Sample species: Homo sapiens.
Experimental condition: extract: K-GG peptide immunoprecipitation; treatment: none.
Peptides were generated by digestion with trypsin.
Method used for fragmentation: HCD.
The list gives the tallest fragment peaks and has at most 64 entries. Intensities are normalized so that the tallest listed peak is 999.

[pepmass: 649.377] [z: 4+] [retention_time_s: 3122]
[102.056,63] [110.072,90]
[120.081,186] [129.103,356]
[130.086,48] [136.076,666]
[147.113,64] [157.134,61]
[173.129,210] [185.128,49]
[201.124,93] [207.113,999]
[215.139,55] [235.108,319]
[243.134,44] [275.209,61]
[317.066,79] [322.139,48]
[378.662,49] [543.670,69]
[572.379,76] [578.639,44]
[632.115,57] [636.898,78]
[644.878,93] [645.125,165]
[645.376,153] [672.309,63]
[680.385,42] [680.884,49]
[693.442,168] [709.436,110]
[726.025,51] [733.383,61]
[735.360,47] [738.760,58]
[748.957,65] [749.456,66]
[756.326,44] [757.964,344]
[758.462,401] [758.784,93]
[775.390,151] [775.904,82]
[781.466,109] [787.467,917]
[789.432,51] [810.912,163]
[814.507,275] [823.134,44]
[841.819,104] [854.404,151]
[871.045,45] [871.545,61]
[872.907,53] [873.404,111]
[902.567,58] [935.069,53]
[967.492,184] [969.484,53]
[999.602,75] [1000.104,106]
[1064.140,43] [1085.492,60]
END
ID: AYSFKEQIIELELKEEIKKKK
Confidence: 99%
Formula: C120H200N28O35 | Cleavages seen: 15 of 20 | From protein: Stalled ribosome sensor GCN1 (GCN1, Q92616) | Location: 798-818 | Observed mass: 2593.479 Da | Order not shown by the fragments: L13-K14, E15-K19
Fragment annotation: 102.056 is imm(E); 120.081 is imm(F); 129.103 is y1-H2O; 130.086 is y1-NH3; 136.076 is imm(Y); 147.113 is y1; 207.113 is a2; 215.139 is internal IE-CO; 235.108 is b2; 243.134 is internal IE; 275.209 is y2; 322.139 is b3; 572.379 is y9^2; 636.898 is y10^2; 644.878 is prec-H2O^4; 645.125 is prec-NH3^4; 645.376 is prec-NH3^4 isotope; 693.442 is y11^2; 709.436 is y17^3; 748.957 is y12-H2O^2; 749.456 is y12-NH3^2; 757.964 is y12^2; 758.462 is y18^3; 787.467 is y19^3; 814.507 is y13^2; 841.819 is y20^3; 854.404 is b7; 871.045 is y14^2; 871.545 is y14^2 isotope; 902.567 is y7; 935.069 is y15^2; 967.492 is b8; 999.602 is y16^2; 1000.104 is y16^2 isotope